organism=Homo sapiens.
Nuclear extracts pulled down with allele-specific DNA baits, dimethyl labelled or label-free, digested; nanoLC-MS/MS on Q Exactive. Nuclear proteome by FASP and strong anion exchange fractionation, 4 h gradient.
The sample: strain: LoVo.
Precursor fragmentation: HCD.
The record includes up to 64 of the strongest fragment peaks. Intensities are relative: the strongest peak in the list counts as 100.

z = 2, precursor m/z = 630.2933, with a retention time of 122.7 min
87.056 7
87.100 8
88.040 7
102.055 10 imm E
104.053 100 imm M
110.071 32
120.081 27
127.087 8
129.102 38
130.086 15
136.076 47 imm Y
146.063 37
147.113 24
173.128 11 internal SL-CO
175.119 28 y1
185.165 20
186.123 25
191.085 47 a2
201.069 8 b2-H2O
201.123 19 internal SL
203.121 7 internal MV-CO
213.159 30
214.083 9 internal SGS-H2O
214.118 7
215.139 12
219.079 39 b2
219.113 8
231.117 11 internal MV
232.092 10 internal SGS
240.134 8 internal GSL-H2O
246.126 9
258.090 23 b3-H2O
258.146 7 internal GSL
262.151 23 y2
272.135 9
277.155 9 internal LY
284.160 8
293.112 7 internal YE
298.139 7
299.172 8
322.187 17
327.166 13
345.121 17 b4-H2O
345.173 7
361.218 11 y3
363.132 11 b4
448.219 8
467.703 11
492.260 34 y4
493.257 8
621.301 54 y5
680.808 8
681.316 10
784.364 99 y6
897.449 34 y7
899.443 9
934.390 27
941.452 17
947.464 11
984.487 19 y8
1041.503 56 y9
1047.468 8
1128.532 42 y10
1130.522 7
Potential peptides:
1) MSGSLYEMVSR	0.99
Mass error: +2.7 ppm; Share of listed intensity explained: 61%; From protein: FACT complex subunit SSRP1 (SSRP1, Q08945)